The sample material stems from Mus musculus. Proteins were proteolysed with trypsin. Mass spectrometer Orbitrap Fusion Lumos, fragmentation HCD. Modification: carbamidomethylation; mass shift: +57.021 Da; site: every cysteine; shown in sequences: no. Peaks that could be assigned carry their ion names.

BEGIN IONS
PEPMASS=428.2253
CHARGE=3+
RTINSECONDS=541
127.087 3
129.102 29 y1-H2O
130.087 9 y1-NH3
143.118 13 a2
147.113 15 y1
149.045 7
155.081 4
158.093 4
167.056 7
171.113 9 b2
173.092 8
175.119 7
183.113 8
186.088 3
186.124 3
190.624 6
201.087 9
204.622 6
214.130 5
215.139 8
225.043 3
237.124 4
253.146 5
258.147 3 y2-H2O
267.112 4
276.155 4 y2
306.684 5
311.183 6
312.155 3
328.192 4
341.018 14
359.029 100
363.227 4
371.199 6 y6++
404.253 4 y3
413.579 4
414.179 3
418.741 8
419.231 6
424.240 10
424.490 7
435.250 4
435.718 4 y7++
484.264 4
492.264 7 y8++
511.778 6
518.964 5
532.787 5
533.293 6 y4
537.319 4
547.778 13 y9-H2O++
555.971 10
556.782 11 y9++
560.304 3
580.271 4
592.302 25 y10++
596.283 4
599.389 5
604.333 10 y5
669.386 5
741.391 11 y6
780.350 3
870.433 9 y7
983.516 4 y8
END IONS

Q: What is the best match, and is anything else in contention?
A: VAEIEHAEKEK (very strong)

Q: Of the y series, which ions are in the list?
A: y1, y2, y3, y4, y5, y6, y7, y8, y9 and y10.